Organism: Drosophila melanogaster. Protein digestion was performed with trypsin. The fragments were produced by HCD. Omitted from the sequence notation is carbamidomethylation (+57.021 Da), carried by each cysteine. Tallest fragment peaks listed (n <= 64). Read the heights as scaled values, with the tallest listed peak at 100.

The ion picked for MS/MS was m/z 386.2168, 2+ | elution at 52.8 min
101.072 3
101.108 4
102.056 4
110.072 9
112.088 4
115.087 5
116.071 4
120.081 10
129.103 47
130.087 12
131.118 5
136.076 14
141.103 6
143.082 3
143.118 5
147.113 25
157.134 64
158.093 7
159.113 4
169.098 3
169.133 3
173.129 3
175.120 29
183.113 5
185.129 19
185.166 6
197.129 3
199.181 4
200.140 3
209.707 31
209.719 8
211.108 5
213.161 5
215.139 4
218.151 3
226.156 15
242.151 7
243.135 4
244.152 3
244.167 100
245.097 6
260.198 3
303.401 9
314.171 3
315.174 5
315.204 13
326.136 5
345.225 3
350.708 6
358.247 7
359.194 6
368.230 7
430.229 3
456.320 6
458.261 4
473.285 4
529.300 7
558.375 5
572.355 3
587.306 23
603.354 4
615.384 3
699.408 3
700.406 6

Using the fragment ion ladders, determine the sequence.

Taking the precursor at m/z 386.2168 with its charge of 2+, we get a neutral mass of 770.419 Da.

From a start of water plus a proton (19.018), the y ions read from the C-terminal end:
y1 147.113: +128.095 = K
y2 244.167: +97.054 = P
y3 359.194: +115.027 = D
y4 458.261: +99.067 = V
y5 587.306: +129.045 = E
Step from the last y ion to MH+: 184.12 = perhaps A + L/I (order unknown)

b ions, from the N-terminus, starting at a proton (1.007):
b2 185.129: +184.122 = perhaps A + L/I (order unknown)
b3 314.171: +129.042 = E

Sequence with mass gaps: (184.122 Da)EVDPK.

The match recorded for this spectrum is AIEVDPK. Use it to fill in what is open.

AI weighs 184.121, for the gap of 184.122.
Calculated mass 770.417 Da; observed 770.419 Da.

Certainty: 0.98
Ion assignments:
101.108: immonium K
102.056: immonium E
129.103: y1-H2O
130.087: y1-NH3
147.113: y1
157.134: a2
185.129: b2
215.139: internal IE-CO
226.156: y2-H2O
243.135: internal IE
244.167: y2
314.171: b3
359.194: y3
458.261: y4
587.306: y5